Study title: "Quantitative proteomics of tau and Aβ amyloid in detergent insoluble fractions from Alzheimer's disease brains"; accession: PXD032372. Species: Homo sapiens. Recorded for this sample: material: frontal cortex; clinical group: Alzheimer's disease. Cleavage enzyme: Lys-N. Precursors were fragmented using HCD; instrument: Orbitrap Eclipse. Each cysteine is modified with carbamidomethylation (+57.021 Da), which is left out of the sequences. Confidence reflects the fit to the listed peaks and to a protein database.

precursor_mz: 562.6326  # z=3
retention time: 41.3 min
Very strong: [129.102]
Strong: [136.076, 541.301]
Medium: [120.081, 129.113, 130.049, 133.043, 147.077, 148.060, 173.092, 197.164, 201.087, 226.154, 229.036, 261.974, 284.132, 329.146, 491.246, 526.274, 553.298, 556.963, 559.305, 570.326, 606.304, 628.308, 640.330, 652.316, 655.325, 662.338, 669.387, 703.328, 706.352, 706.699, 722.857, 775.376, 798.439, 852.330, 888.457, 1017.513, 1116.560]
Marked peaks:
491.246 → y4
628.308 → y5 +H
775.376 → y6 +F
888.457 → y7 +I
1017.513 → y8 +E
1116.560 → y9 +V
722.857 → y12++ +AEQ
570.326 → b5
669.387 → b6 +V
798.439 → b7 +E
173.092 → y3-H2O++
553.298 → b5-NH3
556.963 → precursor-NH3+++
329.146 → internal AEQ
120.081 → F immonium
Sequences that fit:
1. KIAEQVEIFHQEKS [very high]
Modifications: none
Chemical formula: C75H120N20O24
Mass error: -1.5 ppm
Explained intensity: 30%
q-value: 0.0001
Protein match: Catenin alpha-2 (CTNNA2, P26232)
Species: Homo sapiens